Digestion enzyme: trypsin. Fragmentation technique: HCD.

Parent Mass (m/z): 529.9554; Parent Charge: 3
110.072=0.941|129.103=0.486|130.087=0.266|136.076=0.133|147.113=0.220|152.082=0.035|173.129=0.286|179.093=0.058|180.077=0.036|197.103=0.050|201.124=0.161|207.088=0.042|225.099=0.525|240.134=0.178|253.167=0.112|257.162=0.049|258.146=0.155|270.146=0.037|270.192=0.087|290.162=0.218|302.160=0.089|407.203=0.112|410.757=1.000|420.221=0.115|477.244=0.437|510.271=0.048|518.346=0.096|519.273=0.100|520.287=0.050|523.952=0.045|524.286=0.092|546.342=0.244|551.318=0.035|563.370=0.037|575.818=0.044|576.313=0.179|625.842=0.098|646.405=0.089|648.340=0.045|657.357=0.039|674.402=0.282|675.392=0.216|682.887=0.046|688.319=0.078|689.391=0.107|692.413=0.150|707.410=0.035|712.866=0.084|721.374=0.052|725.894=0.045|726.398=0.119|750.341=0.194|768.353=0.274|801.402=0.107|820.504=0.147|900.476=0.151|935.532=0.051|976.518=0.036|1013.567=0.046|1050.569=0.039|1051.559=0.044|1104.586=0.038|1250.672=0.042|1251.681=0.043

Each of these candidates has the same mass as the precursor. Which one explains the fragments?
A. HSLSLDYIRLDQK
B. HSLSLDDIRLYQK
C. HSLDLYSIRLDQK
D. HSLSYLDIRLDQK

Candidate B, HSLSLDDIRLYQK. In terms of matched b and y ions, the counts are 9 for A, 15 for B, 7 for C and 7 for D.

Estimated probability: 0.99
Peaks accounted for: 410.757 (y6++), 110.072 (immonium H), 225.099 (b2), 129.103 (y1-H2O), 173.129 (int(SL-CO)), 768.353 (b7), 130.087 (y1-NH3), 546.342 (int(IRLY)), 147.113 (y1), 750.341 (b7-H2O), 201.124 (int(SL)), 258.146 (y2-NH3), 820.504 (y6), 136.076 (immonium Y), 420.221 (y3-H2O), 407.203 (b4-H2O), 519.273 (b9++), 625.842 (y10++), 524.286 (precursor-NH3+++), 270.192 (int(IR)), 712.866 (b12-NH3++), 721.374 (b12++), 935.532 (y7), 197.103 (a2), 520.287 (b5-H2O), 257.162 (y2-H2O), 510.271 (b9-H2O++), 648.340 (b11-H2O++), 725.894 (y12++), 523.952 (precursor-H2O+++), 575.818 (b10++), 1251.681 (y10 M+1), 207.088 (b2-H2O), 1250.672 (y10), 1050.569 (y8), 707.410 (y5), 551.318 (y4)